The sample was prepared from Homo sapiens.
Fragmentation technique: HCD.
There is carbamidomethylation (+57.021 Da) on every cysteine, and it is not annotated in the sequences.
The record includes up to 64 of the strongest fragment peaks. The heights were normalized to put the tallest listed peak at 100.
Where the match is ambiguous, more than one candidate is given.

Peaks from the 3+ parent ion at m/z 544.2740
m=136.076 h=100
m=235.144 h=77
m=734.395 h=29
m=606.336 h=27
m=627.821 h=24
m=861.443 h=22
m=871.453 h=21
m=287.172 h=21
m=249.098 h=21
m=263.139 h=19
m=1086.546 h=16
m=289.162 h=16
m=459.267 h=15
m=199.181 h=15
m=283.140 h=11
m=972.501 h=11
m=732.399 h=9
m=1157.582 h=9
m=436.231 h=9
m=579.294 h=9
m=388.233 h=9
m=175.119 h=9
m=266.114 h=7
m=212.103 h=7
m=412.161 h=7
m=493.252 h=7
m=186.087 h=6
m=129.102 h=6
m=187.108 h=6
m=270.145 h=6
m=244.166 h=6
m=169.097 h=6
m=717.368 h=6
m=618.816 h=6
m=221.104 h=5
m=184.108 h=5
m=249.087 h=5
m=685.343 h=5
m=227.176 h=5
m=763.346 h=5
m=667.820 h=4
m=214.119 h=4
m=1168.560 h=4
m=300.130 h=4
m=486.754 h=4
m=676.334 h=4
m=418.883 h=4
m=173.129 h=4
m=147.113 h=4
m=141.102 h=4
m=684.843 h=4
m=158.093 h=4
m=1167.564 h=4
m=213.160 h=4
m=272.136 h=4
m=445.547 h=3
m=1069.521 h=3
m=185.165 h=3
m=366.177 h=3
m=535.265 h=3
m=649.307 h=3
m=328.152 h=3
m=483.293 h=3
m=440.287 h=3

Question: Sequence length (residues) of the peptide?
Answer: Its length is 15 residues.

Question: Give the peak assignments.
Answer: [(136.076, "Y immonium"), (235.144, "a2"), (734.395, "y7"), (606.336, "y6"), (627.821, "y12++"), (871.453, "y8"), (263.139, "b2"), (1086.546, "y10"), (289.162, "y3"), (459.267, "y5"), (283.140, "internal NPA"), (972.501, "y9"), (1157.582, "y11"), (436.231, "y8++"), (579.294, "y11++"), (388.233, "y4"), (175.119, "y1"), (212.103, "internal NP"), (186.087, "internal AN"), (169.097, "internal PA"), (717.368, "y7-NH3"), (618.816, "y12-H2O++"), (184.108, "internal NP-CO"), (685.343, "y13++ isotope"), (214.119, "internal VN"), (486.754, "y9++"), (676.334, "y13-NH3++"), (418.883, "y12+++"), (141.102, "internal PA-CO"), (684.843, "y13++"), (158.093, "y1-NH3"), (272.136, "y3-NH3"), (1069.521, "y10-NH3"), (535.265, "y10-NH3++"), (649.307, "internal PANTHQ")]

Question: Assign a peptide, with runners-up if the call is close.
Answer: YVNPANTHQFAVGGR
Estimated confidence: 0.99